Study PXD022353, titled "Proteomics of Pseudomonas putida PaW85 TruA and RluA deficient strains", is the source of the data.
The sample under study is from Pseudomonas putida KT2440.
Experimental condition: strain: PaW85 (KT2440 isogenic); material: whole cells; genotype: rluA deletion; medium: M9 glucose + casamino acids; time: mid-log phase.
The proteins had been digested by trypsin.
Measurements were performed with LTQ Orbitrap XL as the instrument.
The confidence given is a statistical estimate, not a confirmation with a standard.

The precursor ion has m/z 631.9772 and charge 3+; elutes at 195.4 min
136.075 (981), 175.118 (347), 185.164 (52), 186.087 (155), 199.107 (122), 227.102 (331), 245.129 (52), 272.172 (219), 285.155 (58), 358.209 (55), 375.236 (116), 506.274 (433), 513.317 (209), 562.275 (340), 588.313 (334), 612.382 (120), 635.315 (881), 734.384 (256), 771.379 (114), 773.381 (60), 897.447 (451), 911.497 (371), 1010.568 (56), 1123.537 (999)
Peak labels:
175.12 → y1
375.24 → y3
506.27 → y4
635.32 → y5
734.38 → y6
897.45 → y7
1123.54 → y9
562.28 → y9++
771.38 → b9
358.21 → y3-NH3
245.13 → y4-NH3++
186.09 → internal GQ
199.11 → internal PE-CO
227.10 → internal PE
285.16 → internal VGQ
136.08 → imm(Y)
Interpretation: GMGAAVGQVPEYVEMVTR (probable, 90%)
Intensity explained: 80% | Source protein: dihydrouracil dehydrogenase (NAD(+)) (pydA, Q88FQ0) | Order not fixed by the main ion series: G1-V9, P10-E11, V16-T17